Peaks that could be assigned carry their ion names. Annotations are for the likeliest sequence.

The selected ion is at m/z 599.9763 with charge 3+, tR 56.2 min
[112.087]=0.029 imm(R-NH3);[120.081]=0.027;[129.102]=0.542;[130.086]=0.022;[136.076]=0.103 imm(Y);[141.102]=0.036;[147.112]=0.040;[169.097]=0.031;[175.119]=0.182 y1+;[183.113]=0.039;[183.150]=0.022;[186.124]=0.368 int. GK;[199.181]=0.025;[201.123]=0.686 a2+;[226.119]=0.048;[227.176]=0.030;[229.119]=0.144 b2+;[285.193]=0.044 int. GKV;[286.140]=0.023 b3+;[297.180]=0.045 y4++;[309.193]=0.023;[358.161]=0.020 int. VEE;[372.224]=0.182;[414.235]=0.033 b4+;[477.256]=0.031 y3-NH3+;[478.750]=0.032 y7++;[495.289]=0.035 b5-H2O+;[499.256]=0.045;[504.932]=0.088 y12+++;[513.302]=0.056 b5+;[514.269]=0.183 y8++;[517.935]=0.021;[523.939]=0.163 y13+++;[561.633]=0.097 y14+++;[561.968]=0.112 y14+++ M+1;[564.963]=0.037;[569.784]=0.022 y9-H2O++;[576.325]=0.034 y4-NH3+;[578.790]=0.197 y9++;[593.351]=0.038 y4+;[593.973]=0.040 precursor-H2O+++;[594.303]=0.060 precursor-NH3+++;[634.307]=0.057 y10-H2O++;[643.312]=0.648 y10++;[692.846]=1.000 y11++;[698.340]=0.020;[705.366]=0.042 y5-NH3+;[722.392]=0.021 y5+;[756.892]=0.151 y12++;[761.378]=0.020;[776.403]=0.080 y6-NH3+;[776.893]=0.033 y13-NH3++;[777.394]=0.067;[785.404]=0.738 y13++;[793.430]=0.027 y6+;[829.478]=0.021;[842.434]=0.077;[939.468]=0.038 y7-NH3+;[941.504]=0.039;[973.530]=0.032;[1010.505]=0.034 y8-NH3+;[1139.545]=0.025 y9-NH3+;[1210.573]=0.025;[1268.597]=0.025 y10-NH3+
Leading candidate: DLGKVEEAYAEVYRR (99%)
Chemical formula: C79H124N22O26 | Theoretical neutral mass: 1796.9057 Da | Bonds covered: 12 of 14 | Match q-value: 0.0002

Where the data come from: Proteolytic enzyme: trypsin. The instrument in this experiment was Orbitrap Exploris 480; ions were fragmented by HCD.